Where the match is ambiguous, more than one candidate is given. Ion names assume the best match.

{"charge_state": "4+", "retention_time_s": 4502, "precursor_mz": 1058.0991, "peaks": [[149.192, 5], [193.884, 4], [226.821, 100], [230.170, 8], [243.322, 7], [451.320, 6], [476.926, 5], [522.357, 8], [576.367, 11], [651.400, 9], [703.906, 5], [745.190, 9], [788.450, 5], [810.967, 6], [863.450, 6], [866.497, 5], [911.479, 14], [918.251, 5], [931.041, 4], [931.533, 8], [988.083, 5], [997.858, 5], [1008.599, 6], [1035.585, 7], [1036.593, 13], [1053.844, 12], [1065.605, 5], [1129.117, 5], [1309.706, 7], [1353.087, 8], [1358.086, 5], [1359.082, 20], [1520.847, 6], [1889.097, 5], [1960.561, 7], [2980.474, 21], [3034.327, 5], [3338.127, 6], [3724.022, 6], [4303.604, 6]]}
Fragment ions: [(451.320, "y1"), (522.357, "y2"), (651.400, "y3"), (866.497, "y5"), (1036.593, "y7"), (1309.706, "y10"), (1035.585, "y15^2+"), (576.367, "b3"), (788.450, "b5"), (703.906, "b8^2+"), (931.041, "b12^2+"), (1053.844, "precursor-17^4+")]
Best hit: [TMTpro]-TGIPDADK[TMTpro]VNIQIADGK[TMTpro]ATVTGDGLSQEAK[TMTpro] (confidence 90%)
PTMs: a TMTpro tag on the N-terminus, a TMTpro tag on K8, a TMTpro tag on K17 and a TMTpro tag on K30
Calculated monoisotopic mass: 4228.3697 Da
Error: -0.6 ppm
Matched intensity: 23%
Backbone bonds with an ion: 11 of 29
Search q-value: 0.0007
Observed mass: 4228.367 Da
Residues whose order the peaks leave open: T1-I3, P4-D5, A6-K8, V9-Q12, I13-D15, G16-V20, T21-D23, G24-L25, S26-Q27

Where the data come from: Proteolytic enzyme: trypsin. The mass spectrometer was Orbitrap Fusion Lumos.